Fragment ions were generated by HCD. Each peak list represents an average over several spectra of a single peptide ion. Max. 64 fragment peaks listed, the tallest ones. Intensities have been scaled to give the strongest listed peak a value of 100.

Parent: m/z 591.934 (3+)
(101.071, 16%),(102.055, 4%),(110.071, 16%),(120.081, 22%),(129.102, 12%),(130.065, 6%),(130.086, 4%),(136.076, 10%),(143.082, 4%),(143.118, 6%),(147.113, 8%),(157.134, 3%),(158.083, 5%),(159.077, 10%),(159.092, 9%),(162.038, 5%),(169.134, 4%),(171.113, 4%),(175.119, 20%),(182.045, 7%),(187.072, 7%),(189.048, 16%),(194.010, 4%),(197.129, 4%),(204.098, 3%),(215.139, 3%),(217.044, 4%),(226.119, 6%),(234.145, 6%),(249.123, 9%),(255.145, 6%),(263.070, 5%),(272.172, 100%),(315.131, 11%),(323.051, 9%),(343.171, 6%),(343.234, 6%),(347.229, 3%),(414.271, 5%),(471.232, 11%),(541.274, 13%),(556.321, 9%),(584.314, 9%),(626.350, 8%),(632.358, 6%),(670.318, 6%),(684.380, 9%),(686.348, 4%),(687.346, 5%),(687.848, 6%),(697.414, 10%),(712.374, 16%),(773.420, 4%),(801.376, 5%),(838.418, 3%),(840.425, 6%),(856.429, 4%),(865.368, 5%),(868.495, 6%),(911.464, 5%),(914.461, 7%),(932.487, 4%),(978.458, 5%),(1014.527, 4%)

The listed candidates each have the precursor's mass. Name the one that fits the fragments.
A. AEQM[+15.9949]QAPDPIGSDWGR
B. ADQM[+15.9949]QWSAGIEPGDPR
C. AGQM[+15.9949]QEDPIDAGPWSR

Candidate B: ADQM[+15.9949]QWSAGIEPGDPR. Matches among the b and y ions: 1 for A, 8 for B and 1 for C.

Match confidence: 85%
Runners-up: ADQMQW[+15.9949]SAGIEPGDPR - 10%
Peak identities for the first candidate:
| m/z | ion |
|---|---|
| 101.07 | immonium Q |
| 102.06 | immonium E |
| 159.08 | a2+ |
| 159.09 | immonium W |
| 175.12 | y1+ |
| 187.07 | b2+ |
| 255.15 | y2-NH3+ |
| 272.17 | y2+ |
| 315.13 | b3+ |
| 541.27 | y5+ |
| 670.32 | y6+ |
| 840.43 | y8+ |
| 911.46 | y9+ |